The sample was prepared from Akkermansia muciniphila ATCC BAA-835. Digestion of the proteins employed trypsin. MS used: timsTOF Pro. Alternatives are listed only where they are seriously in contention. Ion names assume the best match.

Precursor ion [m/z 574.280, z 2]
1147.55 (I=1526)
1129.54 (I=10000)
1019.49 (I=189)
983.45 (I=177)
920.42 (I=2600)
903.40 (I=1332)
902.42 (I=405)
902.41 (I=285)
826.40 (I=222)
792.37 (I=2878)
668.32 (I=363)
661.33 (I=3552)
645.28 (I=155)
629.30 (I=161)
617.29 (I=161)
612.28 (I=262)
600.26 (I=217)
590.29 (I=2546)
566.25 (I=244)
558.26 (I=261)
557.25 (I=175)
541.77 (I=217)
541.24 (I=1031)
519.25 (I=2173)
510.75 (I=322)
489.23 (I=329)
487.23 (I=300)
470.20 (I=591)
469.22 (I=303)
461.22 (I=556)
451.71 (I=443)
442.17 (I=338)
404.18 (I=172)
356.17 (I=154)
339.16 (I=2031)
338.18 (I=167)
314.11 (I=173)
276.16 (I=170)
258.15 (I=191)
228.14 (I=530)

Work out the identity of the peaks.
y6 at 661.33; y7 at 792.37; y8 at 920.42; y5 at 590.29; y4 at 519.25; b3-NH3 at 339.16; precursor at 1147.55; y8-NH3 at 903.40; b5-NH3 at 541.24; b4-NH3 at 470.20; b2 at 228.14; y8-H2O 2+ at 451.71; y8-H2O at 902.42; b7-H2O at 668.32; b4-H2O at 469.22; b4 at 487.23; b6-NH3 at 612.28; b5 at 558.26; y2-H2O at 258.15; y9 at 1019.49; b9-H2O at 983.45; y2 at 276.16; b3-H2O at 338.18; b6 at 629.30

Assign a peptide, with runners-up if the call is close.
QVQMAAGWEK, 99%

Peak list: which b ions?
b2, b4, b5 and b6.

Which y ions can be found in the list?
y2, y4, y5, y6, y7, y8 and y9.

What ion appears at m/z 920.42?
m/z 920.42 corresponds to y8, i.e. the last 8 residues (QMAAGWEK), charge 1+.